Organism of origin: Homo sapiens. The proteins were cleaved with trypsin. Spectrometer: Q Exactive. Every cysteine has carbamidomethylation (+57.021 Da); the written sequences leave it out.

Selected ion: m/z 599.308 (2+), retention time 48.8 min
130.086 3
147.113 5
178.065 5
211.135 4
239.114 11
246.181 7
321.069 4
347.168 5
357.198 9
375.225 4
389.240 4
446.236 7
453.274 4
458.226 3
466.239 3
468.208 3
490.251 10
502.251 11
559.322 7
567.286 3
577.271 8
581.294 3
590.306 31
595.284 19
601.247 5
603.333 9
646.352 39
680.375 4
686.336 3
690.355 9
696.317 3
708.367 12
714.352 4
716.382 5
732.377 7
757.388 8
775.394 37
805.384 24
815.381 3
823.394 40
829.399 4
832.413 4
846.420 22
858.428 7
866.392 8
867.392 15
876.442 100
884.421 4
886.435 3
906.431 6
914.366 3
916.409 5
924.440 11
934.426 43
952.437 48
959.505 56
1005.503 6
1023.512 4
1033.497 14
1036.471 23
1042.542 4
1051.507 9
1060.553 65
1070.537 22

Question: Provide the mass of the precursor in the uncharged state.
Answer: The value is 1196.601 Da, the product of (m/z − 1.00728) and 2.

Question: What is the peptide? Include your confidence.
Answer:
1) HTLNQ[Deamidated]IDEVK (prob. 99%)

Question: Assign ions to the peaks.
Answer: 130.09 = y1-NH3 | 147.11 = y1 | 239.11 = b2 | 246.18 = y2 | 375.23 = y3 | 458.23 = internal-TLNQ[Deamidated] | 466.24 = b4 | 468.21 = b8-NH3^2 | 490.25 = y4 | 567.29 = a5 | 577.27 = b5-H2O | 590.31 = prec-H2O^2 | 595.28 = b5 | 603.33 = y5 | 680.38 = a6 | 690.36 = b6-H2O | 708.37 = b6 | 732.38 = y6 | 805.38 = b7-H2O | 823.39 = b7 | 829.40 = y7-NH3 | 846.42 = y7 | 924.44 = a8 | 934.43 = b8-H2O | 952.44 = b8 | 959.51 = y8 | 1023.51 = a9 | 1033.50 = b9-H2O | 1042.54 = y9-H2O | 1051.51 = b9 | 1060.55 = y9

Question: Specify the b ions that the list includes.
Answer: b2, b4, b5, b6, b7, b8 and b9.

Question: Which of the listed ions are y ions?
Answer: y1, y2, y3, y4, y5, y6, y7, y8 and y9.